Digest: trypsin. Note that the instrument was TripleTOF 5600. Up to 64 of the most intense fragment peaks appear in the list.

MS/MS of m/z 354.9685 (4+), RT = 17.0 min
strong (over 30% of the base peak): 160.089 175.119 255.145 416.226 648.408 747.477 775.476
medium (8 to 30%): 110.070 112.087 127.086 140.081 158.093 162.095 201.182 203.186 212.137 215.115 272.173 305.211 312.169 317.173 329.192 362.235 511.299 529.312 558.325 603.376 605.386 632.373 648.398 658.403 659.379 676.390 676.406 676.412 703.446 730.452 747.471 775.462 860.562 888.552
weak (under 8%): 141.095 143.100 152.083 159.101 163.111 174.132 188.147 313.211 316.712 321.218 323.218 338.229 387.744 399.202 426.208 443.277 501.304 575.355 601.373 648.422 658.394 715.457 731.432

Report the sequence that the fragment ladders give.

Precursor record: m/z 354.9685 | charge 4+ | neutral mass 1415.845 Da.

y series | from C-terminus | start H2O + H+ (19.018):
y1 175.119: +156.101 = R
y2 272.173: +97.054 = P
y3 329.192: +57.019 = G
y4 416.226: +87.034 = S
y5 529.312: +113.086 = L/I
What is left from the last y ion to MH+: 887.54 = an open gap

b series | from N-terminus | start H+ (1.007):
b1 362.235: +361.228 = G with the terminal +304.21
b3 575.355: +213.120 = tentatively G + R, or N + V, order unknown
b4 676.406: +101.051 = T
b5 775.476: +99.070 = V
b6 888.552: +113.076 = L/I

Putting the steps together: (+304.21)-G<213.120>TVLLSGPR. This is not a full sequence. Leu and Ile weigh the same, so both are written L.

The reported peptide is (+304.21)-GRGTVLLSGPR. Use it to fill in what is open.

- RG: calculated 213.123, observed 213.120
Peptide mass: 1415.852 Da (calculated).

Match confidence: 0.99
Labelled peaks:
y4	416.226
a5	747.477
y2-NH3	255.145
a4	648.408
y1	175.119
b5	775.476
intact tag	305.211
b6	888.552
y5	529.312
y2	272.173
y3	329.192
a6	860.562
b4	676.406
y1-NH3	158.093
y3-NH3	312.169
b3-NH3	558.325
b1	362.235
imm. R-NH3	112.087
y5-H2O	511.299
b4-NH3	659.379
b2-NH3	501.304
y4-NH3	399.202
b4-H2O	658.394
b3	575.355